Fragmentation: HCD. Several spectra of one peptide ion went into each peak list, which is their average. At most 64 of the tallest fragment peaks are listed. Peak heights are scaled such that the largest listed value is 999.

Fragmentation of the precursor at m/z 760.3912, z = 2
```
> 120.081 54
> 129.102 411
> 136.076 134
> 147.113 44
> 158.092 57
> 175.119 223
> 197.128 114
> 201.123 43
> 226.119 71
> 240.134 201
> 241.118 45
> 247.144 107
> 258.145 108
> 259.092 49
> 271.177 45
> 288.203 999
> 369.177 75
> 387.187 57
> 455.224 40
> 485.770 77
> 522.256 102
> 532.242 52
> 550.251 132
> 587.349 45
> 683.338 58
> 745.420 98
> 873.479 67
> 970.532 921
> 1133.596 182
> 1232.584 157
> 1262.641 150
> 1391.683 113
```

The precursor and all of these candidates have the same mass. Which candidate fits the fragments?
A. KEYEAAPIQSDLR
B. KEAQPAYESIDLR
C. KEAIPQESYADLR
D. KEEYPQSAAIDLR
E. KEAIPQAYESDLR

Candidate D: KEEYPQSAAIDLR. Match counts for b and y ions: 9 for A, 6 for B, 6 for C, 14 for D and 6 for E.

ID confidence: 0.99
Annotation: 175.119 [y1 +R] | 288.203 [y2 +L] | 587.349 [y5 +AID] | 745.420 [y7 +SA] | 873.479 [y8 +Q] | 970.532 [y9 +P] | 485.770 [y9(2+)] | 1133.596 [y10 +Y] | 1262.641 [y11 +E] | 1391.683 [y12 +E] | 258.145 [b2 +KE] | 387.187 [b3 +E] | 550.251 [b4 +Y] | 1232.584 [b11] | 158.092 [y1-NH3] | 271.177 [y2-NH3] | 240.134 [b2-H2O] | 241.118 [b2-NH3] | 369.177 [b3-H2O] | 532.242 [b4-H2O] | 522.256 [a4] | 226.119 [internal PQ] | 259.092 [internal EE] | 455.224 [internal PQSAA] | 136.076 [immonium Y]